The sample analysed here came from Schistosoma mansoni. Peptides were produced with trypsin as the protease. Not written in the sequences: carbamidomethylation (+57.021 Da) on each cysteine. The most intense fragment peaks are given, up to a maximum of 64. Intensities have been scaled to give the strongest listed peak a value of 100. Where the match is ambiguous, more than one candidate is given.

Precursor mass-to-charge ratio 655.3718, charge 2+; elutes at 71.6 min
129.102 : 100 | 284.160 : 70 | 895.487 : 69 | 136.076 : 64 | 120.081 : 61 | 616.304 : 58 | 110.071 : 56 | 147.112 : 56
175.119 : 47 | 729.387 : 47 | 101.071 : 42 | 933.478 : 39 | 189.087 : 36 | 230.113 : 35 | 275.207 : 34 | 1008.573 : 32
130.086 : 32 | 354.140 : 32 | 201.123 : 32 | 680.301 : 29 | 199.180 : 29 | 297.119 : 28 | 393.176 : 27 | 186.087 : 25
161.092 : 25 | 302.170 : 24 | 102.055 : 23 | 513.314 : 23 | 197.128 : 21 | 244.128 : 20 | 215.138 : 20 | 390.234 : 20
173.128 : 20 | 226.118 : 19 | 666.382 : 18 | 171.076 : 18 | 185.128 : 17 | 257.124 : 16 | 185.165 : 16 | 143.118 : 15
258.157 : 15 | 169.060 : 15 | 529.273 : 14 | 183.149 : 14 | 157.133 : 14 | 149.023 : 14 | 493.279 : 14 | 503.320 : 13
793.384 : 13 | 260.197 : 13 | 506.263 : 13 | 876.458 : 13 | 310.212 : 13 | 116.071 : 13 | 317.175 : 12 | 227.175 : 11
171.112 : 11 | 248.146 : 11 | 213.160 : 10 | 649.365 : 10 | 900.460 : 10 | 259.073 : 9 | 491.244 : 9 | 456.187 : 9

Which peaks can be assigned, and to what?
147.112: y1, 275.207: y2, 390.234: y3, 503.320: y4, 666.382: y5, 895.487: y7, 1008.573: y8, 189.087: b2, 302.170: b3, 129.102: y1-18, 130.086: y1-17, 171.076: b2-18, 284.160: b3-18, 161.092: a2, 393.176: internal-TQY, 506.263: internal-ITQY, 101.071: imm. Q, 136.076: imm. Y

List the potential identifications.
TSLITQYIDKK [near certain, 99%]

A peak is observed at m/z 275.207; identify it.
The ion y2 gives the peak at m/z 275.207; it corresponds to the last 2 residues (KK), charge 1+.

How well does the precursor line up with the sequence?
Theory gives m/z 655.3717; the error is then +0.1 ppm.

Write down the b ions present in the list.
b2 and b3.

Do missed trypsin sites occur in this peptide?
It contains 1, located after K10.